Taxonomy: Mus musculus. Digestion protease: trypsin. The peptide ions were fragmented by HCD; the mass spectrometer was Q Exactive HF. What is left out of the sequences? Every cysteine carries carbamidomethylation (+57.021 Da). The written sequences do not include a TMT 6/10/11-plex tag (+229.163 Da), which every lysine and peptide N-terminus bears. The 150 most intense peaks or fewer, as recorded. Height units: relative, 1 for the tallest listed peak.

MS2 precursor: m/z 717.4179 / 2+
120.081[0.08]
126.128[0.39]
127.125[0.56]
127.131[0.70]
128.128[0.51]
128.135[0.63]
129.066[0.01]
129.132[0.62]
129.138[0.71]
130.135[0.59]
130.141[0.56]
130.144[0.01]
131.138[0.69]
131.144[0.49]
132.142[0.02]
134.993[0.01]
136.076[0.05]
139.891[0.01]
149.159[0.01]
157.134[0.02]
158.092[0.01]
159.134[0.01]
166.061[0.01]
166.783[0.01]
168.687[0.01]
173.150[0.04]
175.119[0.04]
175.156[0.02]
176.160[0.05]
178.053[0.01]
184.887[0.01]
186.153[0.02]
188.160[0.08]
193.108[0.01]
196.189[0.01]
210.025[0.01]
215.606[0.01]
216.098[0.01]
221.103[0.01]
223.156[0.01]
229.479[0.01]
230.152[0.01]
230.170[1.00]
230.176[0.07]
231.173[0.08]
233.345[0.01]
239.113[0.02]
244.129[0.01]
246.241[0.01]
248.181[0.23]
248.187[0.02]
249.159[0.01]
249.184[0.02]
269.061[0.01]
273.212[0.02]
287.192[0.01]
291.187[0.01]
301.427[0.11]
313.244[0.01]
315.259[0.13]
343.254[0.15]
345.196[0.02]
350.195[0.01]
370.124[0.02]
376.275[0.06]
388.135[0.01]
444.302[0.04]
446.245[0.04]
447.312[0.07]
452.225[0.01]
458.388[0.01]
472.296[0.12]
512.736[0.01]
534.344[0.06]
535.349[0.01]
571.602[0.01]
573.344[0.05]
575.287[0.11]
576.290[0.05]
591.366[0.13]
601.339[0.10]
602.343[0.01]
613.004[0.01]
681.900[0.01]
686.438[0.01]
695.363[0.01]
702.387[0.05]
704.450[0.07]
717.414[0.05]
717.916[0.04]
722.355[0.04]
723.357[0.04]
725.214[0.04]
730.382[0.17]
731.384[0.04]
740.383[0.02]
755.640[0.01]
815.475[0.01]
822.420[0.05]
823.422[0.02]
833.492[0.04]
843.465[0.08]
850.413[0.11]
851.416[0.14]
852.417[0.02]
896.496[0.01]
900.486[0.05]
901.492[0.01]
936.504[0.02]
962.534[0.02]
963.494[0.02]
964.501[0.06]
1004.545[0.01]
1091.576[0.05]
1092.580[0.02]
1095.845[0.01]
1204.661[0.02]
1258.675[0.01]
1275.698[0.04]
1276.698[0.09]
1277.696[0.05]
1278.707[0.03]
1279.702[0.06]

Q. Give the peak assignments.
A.
447.312 → y2+
534.344 → y3+
591.366 → y4+
704.450 → y5+
833.492 → y6+
962.534 → y7+
1091.576 → y8+
343.254 → b1+
472.296 → b2+
601.339 → b3+
730.382 → b4+
843.465 → b5+
900.486 → b6+
686.438 → y5-H2O+
815.475 → y6-H2O+
315.259 → a1+
444.302 → a2+
573.344 → a3+
702.387 → a4+
717.414 → precursor++
370.124 → internal EEE-H2O
388.135 → internal EEE
230.170 → intact tag
126.128 → reporter ion
127.125 → reporter ion
127.131 → reporter ion
128.128 → reporter ion
128.135 → reporter ion
129.132 → reporter ion
129.138 → reporter ion
130.135 → reporter ion
130.141 → reporter ion
130.144 → reporter ion
131.138 → reporter ion
131.144 → reporter ion
132.142 → reporter ion isotope
231.173 → intact tag isotope
535.349 → y3+ isotope
602.343 → b3+ isotope
717.916 → precursor++ isotope
731.384 → b4+ isotope
901.492 → b6+ isotope
1092.580 → y8+ isotope

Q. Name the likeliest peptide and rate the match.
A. IEEELGSKA (0.99)

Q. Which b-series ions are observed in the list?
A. b1, b2, b3, b4, b5 and b6.

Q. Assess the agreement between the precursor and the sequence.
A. theoretical_mz=717.4162; error=+2.3 ppm.